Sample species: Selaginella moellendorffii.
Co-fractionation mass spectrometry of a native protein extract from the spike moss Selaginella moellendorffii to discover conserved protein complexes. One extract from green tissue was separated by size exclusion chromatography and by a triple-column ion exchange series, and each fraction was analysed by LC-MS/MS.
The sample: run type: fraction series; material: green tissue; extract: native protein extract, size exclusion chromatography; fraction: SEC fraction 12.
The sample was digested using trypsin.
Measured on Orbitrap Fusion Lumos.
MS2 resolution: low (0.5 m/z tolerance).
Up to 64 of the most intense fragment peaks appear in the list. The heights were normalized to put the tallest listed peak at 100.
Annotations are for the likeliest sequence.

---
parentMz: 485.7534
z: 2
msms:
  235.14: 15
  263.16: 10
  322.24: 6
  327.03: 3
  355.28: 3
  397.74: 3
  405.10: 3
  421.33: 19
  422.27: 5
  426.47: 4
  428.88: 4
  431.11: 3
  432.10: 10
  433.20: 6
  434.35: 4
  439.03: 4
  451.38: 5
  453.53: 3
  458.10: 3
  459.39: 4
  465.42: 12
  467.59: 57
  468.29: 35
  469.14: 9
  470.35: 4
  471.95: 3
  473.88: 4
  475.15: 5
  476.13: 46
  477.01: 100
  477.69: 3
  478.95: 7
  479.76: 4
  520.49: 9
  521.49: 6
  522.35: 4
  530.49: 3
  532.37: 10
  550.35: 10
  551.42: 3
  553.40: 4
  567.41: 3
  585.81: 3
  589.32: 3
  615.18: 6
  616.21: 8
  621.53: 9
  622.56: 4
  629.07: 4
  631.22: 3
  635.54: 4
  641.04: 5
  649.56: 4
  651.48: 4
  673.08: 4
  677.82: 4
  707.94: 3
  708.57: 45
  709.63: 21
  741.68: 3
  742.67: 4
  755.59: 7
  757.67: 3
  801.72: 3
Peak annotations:
a(2): 235.14
b(2): 263.16
y(3): 421.33
y(3) iso1: 422.27
precursor-H2O++: 477.01
y(4): 520.49
b(5)-H2O: 532.37
b(5): 550.35
b(5) iso1: 551.42
y(5): 621.53
y(5) iso1: 622.56
y(6): 708.57
y(6) iso1: 709.63
Proposed peptide: DFSTVVFR
Posterior probability: 0.99
Modified residues: none; Formula: C45H67N11O13; Mass error: +0.3 ppm; Intensity explained: 42%; Measured neutral mass: 969.492 Da; Residues the ladder does not order: D1-F2, V6-R8